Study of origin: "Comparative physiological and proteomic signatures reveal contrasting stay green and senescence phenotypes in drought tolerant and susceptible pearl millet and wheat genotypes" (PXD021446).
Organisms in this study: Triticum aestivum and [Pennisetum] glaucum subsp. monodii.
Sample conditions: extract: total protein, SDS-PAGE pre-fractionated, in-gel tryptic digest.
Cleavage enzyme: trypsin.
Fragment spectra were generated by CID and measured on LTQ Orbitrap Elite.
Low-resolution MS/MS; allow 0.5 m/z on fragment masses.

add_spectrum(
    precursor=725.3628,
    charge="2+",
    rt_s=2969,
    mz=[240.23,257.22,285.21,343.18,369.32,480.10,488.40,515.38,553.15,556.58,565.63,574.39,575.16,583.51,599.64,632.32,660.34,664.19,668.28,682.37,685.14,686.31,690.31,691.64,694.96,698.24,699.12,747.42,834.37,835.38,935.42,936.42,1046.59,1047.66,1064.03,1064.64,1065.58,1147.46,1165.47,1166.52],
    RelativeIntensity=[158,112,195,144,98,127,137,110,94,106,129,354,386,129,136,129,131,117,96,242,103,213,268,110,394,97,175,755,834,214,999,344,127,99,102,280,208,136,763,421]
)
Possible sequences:
1. K[+43.0058]LTETSGDSGANVK: 85%
Calculated monoisotopic mass: 1448.7107 Da
Precursor error: +0.2 ppm
Cleavages seen: 7 of 13
Measured neutral mass: 1448.711 Da
Stretches of unproven order: K1-L2, T3-E4, G10-K14
Assignments: 488.40: y5; 575.16: y6; 690.31: y7; 747.42: y8; 834.37: y9; 935.42: y10; 1165.47: y12; 583.51: y12++; 285.21: b2; 515.38: b4; 343.18: y3-NH3; 1147.46: y12-H2O; 574.39: y12-H2O++; 369.32: b3-NH3; 686.31: b6-NH3; 257.22: a2; 835.38: y9 isotope; 936.42: y10 isotope; 1166.52: y12 isotope